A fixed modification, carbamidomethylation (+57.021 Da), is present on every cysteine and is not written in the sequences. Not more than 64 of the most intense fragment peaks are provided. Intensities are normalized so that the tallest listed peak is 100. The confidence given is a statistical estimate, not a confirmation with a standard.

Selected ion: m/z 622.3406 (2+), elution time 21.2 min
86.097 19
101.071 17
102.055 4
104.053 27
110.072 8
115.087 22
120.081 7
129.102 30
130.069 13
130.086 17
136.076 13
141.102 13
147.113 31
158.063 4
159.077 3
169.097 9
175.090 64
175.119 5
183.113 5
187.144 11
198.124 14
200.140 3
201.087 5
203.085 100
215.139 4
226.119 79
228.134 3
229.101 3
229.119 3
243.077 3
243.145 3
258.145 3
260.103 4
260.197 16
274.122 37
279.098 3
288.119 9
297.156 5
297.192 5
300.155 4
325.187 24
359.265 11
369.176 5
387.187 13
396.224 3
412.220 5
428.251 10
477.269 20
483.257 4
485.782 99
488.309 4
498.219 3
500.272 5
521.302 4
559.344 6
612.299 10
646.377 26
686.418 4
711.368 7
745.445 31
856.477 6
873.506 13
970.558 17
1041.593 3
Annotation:
147.11: y1
260.20: y2
359.27: y3
488.31: y4
559.34: y5
646.38: y6
745.45: y7
873.51: y8
970.56: y9
485.78: y9++
1041.59: y10
521.30: y10++
203.09: b2
274.12: b3
129.10: y1-H2O
130.09: y1-NH3
856.48: y8-NH3
428.25: y8-H2O++
477.27: y9-NH3++
175.09: a2
141.10: int. AP-CO
159.08: int. SA
169.10: int. AP
198.12: int. PQ-CO
200.14: int. QV-CO
201.09: int. AE
226.12: int. PQ
228.13: int. QV
229.12: int. EV
258.15: int. VSA
288.12: int. SAE
297.16: int. APQ
300.16: int. AEV
325.19: int. PQV
387.19: int. VSAE
396.22: int. APQV
412.22: int. PQVS
483.26: int. PQVSA
612.30: int. PQVSAE
86.10: imm. L/I
101.07: imm. Q
102.06: imm. E
104.05: imm. M
First choice: MAAPQVSAEVLK (confidence 0.99)
Elemental formula: C54H94N14O17S; Calculated monoisotopic mass: 1242.6642 Da; Mass error: +2.0 ppm; Bond coverage: 10 of 11; Protein: Chaperone protein DnaK (dnaK, A0AAW4BBY5); Residues: 109-120; Organism: Vibrio anguillarum; Order not shown by the fragments: M1-A2

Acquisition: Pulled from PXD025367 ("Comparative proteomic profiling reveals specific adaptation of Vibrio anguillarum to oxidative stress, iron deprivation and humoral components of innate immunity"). Sample origin: Vibrio anguillarum. Digested with trypsin. Spectra from Q Exactive, fragmentation method HCD.